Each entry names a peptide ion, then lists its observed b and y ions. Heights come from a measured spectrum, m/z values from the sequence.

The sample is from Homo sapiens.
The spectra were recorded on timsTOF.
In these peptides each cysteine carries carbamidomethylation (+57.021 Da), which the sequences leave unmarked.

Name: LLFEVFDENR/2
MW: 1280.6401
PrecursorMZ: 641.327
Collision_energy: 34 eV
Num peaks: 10
289.162 37 y2
374.244 27 b3
418.204 26 y3
503.286 100 b4
533.231 21 y4
680.300 26 y5
779.368 56 y6
908.411 60 y7
1055.479 49 y8
1168.563 12 y9

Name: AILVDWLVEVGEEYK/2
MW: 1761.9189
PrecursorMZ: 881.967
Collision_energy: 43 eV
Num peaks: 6
310.176 30 y2
698.387 71 b6
724.351 100 y6
853.394 54 y7
952.462 58 y8
1065.546 47 y9

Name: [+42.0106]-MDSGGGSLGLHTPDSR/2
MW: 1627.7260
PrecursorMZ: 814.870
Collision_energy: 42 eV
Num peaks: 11
262.151 55 y2
474.231 51 y4
547.182 44 b6
634.214 46 b7
712.337 29 y6
747.298 15 b8
804.319 45 b9
825.421 100 y7
882.443 32 y8
995.527 27 y9
1155.510 35 b12

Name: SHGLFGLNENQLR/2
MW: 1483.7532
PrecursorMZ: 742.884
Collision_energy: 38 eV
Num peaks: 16
282.120 100 b3
395.204 56 b4
416.262 30 y3
530.305 31 y4
542.272 36 b5
599.294 34 b6
659.347 29 y5
712.378 24 b7
773.390 59 y6
826.421 19 b8
886.474 41 y7
943.496 29 y8
1090.564 76 y9
1197.565 22 b11
1203.648 32 y10
1260.670 20 y11

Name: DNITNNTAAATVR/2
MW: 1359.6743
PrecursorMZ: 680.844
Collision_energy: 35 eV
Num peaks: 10
230.077 65 b2
274.187 54 y2
343.161 54 b3
375.235 92 y3
517.309 18 y5
588.346 42 y6
689.394 100 y7
803.437 61 y8
917.480 39 y9
1018.528 46 y10

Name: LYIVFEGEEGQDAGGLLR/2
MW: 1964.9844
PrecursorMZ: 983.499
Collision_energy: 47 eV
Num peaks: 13
390.239 91 b3
458.309 68 y4
489.307 67 b4
701.394 83 y7
765.418 70 b6
886.474 58 y9
951.482 100 b8
1015.517 15 y10
1080.525 93 b9
1137.546 44 b10
1144.559 22 y11
1201.581 43 y12
1330.623 78 y13

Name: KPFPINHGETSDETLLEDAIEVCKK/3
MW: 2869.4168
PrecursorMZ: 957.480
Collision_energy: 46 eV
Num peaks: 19
275.208 62 y2
373.223 48 b3
662.320 72 b12^2
663.349 64 y5
709.882 98 y12^2
726.841 59 b13^2
776.433 34 y6
777.365 100 b14^2
833.907 63 b15^2
834.462 42 b7
890.449 46 b16^2
954.971 59 b17^2
962.498 37 y8
1012.484 34 b18^2
1020.526 76 b9
1048.003 53 b19^2
1091.540 30 y9
1104.545 72 b20^2
1371.668 47 y24^2

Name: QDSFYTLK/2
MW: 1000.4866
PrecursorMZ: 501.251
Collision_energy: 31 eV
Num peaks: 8
260.197 100 y2
361.245 95 y3
478.193 21 b4
524.308 69 y4
641.257 58 b5
671.376 20 y5
758.408 51 y6
873.435 77 y7

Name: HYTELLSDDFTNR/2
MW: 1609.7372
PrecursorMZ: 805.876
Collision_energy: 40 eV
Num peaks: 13
301.130 61 b2
531.220 100 b4
537.278 56 y4
644.304 63 b5
652.305 38 y5
767.332 50 y6
854.364 65 y7
959.447 36 b8
967.448 59 y8
1080.532 57 y9
1209.575 15 y10
1310.622 21 y11
1473.686 55 y12